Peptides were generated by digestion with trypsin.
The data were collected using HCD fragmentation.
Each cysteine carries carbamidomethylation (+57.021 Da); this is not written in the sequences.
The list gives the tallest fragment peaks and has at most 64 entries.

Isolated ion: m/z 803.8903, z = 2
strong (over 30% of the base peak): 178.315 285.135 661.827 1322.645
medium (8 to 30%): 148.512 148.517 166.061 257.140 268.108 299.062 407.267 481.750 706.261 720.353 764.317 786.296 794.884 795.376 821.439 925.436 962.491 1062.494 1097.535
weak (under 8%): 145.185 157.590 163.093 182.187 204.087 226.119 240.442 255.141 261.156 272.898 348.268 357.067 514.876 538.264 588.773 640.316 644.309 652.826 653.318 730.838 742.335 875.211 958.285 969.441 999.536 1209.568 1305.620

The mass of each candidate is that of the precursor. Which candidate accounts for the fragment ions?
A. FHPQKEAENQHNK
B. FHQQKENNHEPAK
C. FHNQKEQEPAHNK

Option A, FHPQKEAENQHNK. Matched b and y ions by option: 9 for A, 4 for B and 6 for C.

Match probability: 0.99
Fragment assignments:
mz,ion
226.119,int. PQ
257.140,a(2)+
261.156,y(2)+
285.135,b(2)+
640.316,y(5)+
652.826,y(11)-H2O++
653.318,y(11)-NH3++
661.827,y(11)++
730.838,b(12)++
794.884,prec-H2O++
795.376,prec-NH3++
969.441,y(8)+
1097.535,y(9)+
1209.568,b(10)+
1305.620,y(11)-NH3+
1322.645,y(11)+